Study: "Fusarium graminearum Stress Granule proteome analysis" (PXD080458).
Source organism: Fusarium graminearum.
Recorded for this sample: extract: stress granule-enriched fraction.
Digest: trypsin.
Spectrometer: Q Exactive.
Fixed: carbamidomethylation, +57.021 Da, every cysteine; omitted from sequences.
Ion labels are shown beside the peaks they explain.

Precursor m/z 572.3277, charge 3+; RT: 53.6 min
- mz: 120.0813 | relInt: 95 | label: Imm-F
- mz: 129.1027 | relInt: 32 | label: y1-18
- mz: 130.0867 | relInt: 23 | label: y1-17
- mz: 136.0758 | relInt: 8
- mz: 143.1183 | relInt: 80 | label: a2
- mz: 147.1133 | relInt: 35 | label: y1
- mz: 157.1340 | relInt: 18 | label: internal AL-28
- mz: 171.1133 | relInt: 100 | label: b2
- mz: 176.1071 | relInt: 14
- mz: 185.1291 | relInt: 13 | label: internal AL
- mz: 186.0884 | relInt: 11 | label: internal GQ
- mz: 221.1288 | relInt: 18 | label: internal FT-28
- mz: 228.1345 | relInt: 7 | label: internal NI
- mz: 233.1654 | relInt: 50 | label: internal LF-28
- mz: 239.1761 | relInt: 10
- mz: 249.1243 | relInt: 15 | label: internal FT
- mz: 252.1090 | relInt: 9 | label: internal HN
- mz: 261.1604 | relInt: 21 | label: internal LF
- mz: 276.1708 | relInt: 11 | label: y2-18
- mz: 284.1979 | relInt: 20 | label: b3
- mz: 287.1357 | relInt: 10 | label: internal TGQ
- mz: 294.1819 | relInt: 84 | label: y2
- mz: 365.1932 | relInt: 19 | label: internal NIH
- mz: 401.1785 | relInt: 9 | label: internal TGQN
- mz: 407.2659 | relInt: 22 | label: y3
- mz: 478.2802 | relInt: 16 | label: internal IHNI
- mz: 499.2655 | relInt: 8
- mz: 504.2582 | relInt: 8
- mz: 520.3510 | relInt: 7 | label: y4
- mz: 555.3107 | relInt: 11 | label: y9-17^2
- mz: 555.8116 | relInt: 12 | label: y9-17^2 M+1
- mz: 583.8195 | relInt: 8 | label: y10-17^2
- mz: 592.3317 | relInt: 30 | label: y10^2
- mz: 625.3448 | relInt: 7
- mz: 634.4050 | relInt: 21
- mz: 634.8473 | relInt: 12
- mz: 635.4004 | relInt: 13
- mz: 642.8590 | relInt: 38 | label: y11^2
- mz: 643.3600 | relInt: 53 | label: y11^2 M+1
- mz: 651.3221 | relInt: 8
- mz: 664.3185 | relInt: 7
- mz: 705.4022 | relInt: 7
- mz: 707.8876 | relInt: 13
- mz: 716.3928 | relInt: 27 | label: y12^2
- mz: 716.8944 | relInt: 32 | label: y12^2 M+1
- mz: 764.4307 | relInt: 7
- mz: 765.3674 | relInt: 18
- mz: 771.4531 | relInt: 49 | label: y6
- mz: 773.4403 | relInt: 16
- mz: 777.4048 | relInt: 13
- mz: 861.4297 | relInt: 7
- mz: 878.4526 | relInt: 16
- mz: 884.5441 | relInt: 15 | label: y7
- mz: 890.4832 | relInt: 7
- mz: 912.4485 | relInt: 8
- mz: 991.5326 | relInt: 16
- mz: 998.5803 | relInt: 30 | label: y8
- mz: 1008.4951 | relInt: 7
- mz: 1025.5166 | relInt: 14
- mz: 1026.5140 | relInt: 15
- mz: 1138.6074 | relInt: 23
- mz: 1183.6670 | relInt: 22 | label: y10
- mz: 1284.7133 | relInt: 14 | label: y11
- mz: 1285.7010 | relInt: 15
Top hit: VALFTGQNIHNIIFK (0.99)
Chemical formula: C81H127N21O20
Theoretical neutral mass: 1713.9566 Da
Explained intensity: 77%
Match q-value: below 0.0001
Source protein: Protein phosphatase 2C homolog 2 (FUG_LOCUS35054, A0A2H3FTD4)
Residues: 70-84
Species: Gibberella zeae
Neutral mass: 1713.961 Da
Order taken from the database: V1-A2, G6-Q7, H10-N11